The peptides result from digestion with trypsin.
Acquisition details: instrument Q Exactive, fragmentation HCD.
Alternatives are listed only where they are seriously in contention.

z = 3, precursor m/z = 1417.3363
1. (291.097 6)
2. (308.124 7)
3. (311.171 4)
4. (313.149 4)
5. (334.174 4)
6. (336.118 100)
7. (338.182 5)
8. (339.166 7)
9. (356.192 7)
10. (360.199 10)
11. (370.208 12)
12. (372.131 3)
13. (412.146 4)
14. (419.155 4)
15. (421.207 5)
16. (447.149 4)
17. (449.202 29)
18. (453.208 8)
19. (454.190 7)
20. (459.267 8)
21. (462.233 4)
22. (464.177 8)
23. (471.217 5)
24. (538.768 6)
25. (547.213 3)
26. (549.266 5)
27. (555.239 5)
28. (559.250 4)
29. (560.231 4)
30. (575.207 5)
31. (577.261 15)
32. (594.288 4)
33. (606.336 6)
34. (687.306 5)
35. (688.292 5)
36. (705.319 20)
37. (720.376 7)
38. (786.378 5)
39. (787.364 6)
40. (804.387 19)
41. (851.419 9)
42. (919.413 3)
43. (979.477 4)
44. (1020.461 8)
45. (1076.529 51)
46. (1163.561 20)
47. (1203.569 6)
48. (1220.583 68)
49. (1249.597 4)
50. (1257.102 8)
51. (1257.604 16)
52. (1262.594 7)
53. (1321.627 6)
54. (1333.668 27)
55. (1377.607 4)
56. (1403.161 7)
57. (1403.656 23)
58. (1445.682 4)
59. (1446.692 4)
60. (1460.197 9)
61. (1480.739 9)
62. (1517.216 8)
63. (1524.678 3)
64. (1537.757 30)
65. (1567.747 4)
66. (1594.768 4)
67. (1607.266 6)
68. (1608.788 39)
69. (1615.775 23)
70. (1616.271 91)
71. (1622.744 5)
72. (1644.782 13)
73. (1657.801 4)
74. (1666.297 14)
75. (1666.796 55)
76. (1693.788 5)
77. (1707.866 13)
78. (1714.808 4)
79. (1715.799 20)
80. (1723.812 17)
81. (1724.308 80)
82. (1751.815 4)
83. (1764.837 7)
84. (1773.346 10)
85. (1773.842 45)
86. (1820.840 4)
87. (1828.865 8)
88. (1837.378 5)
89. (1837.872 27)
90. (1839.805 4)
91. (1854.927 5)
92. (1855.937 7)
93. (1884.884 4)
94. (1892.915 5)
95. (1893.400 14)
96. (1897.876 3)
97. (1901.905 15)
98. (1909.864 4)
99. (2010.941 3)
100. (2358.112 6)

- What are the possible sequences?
  #1 DGYIQQVDTPTNLYERPC[+57.0215]NMFVAGFIGSPQMNFVNAR 99%

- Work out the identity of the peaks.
  308.124 a3
313.149 internal PTN
334.174 internal GYI
336.118 b3
356.192 internal QQV
360.199 y3
370.208 internal IQQ
372.131 internal PC[+57.0215]N
421.207 a4
449.202 b4
459.267 y4
462.233 internal GYIQ
471.217 internal QQVD
538.768 y9^2
549.266 a5
559.250 b5-H2O
560.231 b5-NH3
577.261 b5
606.336 y5
687.306 b6-H2O
688.292 b6-NH3
705.319 b6
720.376 y6
786.378 b7-H2O
787.364 b7-NH3
804.387 b7
851.419 y7
919.413 b8
979.477 y8
1020.461 b9
1076.529 y9
1163.561 y10
1220.583 y11
1257.102 y22^2
1257.604 y22^2 isotope
1333.668 y12
1403.161 y24^2
1445.682 b13
1446.692 b13 isotope
1480.739 y13
1537.757 y14
1607.266 y28-NH3^2
1608.788 y15
1615.775 y28^2
1666.297 y29^2
1707.866 y16
1714.808 y30-H2O^2
1723.812 y30^2
1764.837 y31-NH3^2
1773.346 y31^2
1828.865 y32-NH3^2
1837.378 y32^2
1854.927 y17
1855.937 y17 isotope

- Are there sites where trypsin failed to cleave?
  No missed cleavages.